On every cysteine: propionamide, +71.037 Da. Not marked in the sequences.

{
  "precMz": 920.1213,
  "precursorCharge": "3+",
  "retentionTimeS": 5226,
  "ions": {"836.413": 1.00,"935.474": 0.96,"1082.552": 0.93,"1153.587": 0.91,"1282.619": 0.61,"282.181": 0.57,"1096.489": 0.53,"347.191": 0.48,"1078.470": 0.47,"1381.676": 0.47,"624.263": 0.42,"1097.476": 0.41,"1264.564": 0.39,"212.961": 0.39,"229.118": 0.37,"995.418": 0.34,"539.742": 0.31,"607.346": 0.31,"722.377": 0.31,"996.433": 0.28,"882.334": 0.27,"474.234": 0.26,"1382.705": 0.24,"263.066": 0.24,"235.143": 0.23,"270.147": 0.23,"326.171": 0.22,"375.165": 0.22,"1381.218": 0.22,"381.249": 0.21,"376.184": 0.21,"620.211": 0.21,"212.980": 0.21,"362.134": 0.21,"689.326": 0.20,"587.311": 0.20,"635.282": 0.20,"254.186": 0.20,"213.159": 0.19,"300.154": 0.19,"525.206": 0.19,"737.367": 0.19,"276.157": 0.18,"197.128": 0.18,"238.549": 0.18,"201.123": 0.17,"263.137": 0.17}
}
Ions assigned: 201.123 [int(VE-CO)]; 213.159 [int(IV)]; 229.118 [int(VE)]; 235.143 [a2]; 263.137 [b2]; 276.157 [y2]; 282.181 [int(PAI)]; 300.154 [int(VEA)]; 347.191 [y3]; 362.134 [int(VM(ox)D)]; 376.184 [int(DFL)]; 381.249 [int(PAIV)]; 525.206 [b4]; 607.346 [y5]; 624.263 [b5]; 722.377 [y6]; 836.413 [y7]; 935.474 [y8]; 1078.470 [b9-H2O]; 1082.552 [y9]; 1096.489 [b9]; 1153.587 [y10]; 1264.564 [b11]; 1282.619 [y11]; 1381.676 [y12]
Plausible peptides: {"YVM(ox)DVEEITPAIVEAFVNDFLAEK": "firm"}
PTMs: oxidation on M3 | Molecular formula: C126H192N26O41S | Calculated monoisotopic mass: 2757.3459 Da | Mass error: -1.4 ppm | Explained intensity: 66% | Protein: Nucleoredoxin (NXN, A6QLU8) | Residues: 406-429 | Species: Bos taurus

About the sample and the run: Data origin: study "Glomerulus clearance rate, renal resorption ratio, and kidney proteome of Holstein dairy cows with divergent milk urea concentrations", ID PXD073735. Sample: Bos taurus. Conditions of this sample: strain: German Holstein; material: kidney cortex and medulla; medium: total mixed ration, 15% crude protein. Enzymatic digestion was performed using trypsin. MS instrument: Q Exactive HF.